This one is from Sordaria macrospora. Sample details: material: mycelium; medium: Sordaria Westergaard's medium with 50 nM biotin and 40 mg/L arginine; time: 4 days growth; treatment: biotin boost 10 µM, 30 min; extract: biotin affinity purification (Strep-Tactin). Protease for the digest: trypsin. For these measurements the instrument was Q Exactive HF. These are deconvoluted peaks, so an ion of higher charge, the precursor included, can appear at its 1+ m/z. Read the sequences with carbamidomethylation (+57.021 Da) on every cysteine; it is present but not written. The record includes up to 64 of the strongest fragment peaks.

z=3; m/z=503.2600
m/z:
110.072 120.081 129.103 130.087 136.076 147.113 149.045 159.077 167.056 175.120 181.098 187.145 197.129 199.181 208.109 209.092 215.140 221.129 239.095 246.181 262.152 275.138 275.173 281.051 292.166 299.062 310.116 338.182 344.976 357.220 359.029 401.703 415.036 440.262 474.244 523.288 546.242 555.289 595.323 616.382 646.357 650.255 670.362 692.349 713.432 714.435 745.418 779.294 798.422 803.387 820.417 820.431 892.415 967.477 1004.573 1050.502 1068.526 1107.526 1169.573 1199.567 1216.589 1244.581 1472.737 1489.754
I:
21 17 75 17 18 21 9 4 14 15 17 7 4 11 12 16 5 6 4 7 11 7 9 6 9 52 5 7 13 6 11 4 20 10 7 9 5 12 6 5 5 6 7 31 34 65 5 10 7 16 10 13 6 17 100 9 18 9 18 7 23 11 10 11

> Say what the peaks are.
imm(H) 110.07, imm(F) 120.08, y1-H2O 129.10, y1-NH3 130.09, y1 147.11, b2-H2O 208.11, b2-NH3 209.09, y2 246.18, int. HDG 310.12, y7-H2O++ 401.70, y4 440.26, b5-H2O 523.29, y5 555.29, b6-H2O 670.36, y6 692.35, b7-H2O 798.42, y7-NH3 803.39, y8 967.48, b9-H2O 1050.50, b10-H2O 1107.53, y10 1169.57, b11-H2O 1244.58

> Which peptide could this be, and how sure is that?
QPLTTFQHDGHVK
Match probability: 99%

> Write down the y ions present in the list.
y1, y2, y4, y5, y6, y8 and y10.

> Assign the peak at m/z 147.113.
m/z 147.113: y1, the last residue (K), charge 1+.